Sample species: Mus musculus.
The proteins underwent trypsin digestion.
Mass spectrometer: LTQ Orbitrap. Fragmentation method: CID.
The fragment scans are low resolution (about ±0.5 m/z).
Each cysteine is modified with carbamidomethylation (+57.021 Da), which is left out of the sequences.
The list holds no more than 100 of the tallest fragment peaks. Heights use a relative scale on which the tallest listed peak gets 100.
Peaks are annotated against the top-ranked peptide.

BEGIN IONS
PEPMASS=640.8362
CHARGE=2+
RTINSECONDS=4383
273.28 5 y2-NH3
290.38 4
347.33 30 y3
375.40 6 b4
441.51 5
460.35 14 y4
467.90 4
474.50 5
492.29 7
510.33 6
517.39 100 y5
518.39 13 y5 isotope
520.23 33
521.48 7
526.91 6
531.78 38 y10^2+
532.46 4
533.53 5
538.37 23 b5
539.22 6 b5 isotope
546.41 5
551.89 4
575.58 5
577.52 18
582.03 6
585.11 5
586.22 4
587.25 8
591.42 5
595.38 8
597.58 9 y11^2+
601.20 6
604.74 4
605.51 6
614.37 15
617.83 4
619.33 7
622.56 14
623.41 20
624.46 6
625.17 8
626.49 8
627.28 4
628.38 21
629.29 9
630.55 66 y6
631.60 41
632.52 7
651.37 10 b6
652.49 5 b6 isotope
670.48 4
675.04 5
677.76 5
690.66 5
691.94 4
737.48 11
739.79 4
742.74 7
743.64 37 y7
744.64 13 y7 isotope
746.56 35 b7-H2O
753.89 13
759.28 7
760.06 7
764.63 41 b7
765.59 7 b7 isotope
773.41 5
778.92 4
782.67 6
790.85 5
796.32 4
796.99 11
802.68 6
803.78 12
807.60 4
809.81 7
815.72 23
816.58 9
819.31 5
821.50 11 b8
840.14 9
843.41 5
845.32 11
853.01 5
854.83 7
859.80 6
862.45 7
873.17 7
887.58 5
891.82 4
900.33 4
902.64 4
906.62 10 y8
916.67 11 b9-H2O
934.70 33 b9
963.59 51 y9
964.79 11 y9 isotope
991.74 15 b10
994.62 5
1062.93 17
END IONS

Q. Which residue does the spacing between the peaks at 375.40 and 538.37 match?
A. The gap is 162.97, which matches tyrosine (Y), residue mass 163.06.

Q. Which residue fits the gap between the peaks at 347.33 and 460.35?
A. The observed gap, 113.02, agrees with the residue mass of leucine or isoleucine (L/I), 113.08.

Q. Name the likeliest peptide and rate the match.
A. {"SMVGYILGLGDR": 0.99}

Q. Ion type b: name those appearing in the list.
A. b4, b5, b6, b7, b8, b9 and b10.